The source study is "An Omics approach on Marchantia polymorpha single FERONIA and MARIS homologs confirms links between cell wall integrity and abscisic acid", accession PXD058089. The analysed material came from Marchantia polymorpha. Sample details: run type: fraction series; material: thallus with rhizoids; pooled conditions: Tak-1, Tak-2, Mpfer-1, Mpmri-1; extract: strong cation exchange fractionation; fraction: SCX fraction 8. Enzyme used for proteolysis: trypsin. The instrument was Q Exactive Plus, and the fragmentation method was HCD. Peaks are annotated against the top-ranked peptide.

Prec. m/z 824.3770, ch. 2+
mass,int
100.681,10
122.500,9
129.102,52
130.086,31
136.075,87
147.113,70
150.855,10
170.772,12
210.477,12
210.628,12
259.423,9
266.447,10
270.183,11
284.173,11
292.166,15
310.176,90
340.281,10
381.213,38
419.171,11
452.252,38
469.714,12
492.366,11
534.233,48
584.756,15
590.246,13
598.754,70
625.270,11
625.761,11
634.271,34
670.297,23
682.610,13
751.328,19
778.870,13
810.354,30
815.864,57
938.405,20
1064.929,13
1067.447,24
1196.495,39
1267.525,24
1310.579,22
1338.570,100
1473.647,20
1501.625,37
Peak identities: 129.102 y1-H2O | 130.086 y1-NH3 | 136.075 Imm-Y | 147.113 y1 | 292.166 y2-H2O | 310.176 y2 | 381.213 y3 | 452.252 y4 | 469.714 b8++ | 534.233 b9++ | 590.246 b10-NH3++ | 598.754 b10++ | 625.270 b11-H2O++ | 625.761 b11-NH3++ | 634.271 b11++ | 751.328 b13++ | 810.354 b7 | 815.864 p-NH3++ | 938.405 b8 | 1067.447 b9 | 1196.495 b10 | 1267.525 b11 | 1310.579 y12-H2O | 1338.570 b12 | 1473.647 y13-H2O | 1501.625 b13
Possible identities:
1) RYTSNGMQEEAAYK (prob. 0.99)
Elemental formula: C69H106N20O25S
Error: +2.2 ppm
Bonds covered: 7 of 13
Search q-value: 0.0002